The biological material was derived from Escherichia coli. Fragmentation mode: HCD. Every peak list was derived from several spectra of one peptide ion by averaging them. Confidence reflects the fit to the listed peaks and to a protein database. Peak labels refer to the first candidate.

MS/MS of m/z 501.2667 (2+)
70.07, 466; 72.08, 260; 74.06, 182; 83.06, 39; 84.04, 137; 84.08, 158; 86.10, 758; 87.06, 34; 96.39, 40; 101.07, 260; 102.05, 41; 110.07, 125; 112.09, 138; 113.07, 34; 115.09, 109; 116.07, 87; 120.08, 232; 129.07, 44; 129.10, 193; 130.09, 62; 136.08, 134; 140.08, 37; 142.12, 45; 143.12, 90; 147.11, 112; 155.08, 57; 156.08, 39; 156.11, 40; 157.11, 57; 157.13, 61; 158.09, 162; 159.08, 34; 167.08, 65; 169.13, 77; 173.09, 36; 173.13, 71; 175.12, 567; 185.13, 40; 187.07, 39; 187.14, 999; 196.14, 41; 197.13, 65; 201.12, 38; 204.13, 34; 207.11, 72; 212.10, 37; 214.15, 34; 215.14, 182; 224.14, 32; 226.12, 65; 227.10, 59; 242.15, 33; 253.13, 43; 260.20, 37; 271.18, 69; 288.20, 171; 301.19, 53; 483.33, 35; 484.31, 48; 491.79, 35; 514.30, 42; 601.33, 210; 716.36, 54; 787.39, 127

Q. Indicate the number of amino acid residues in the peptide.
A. The peptide is 9 residues long.

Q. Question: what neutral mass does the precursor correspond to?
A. A neutral mass of 1000.519 Da follows from (m/z − 1.00728) × 2.

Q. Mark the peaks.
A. y1 = 175.12, y2 = 288.20, y4 = 514.30, y5 = 601.33, y6 = 716.36, y7 = 787.39, b2 = 215.14, y1-H2O = 157.11, y1-NH3 = 158.09, y2-NH3 = 271.18, b2-H2O = 197.13, a1 = 74.06, a2 = 187.14, LA-CO internal = 157.13, AD-CO internal = 159.08, LA internal = 185.13, AD internal = 187.07, PE internal = 227.10, imm. P = 70.07, imm. E-H2O = 84.04, imm. L/I = 86.10, imm. E = 102.05, imm. R-NH3 = 112.09

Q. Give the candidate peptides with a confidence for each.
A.
1. TLADSPEIR	99%

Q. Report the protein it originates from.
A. Sensor histidine kinase DcuS (dcuS, P0AEC8), residues 62 to 70.

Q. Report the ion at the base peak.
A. That's a2 at m/z 187.14, in other words the first 2 residues (TL), charge 1+, minus CO.

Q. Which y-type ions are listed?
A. y1, y2, y4, y5, y6 and y7.

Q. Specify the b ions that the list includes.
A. b2.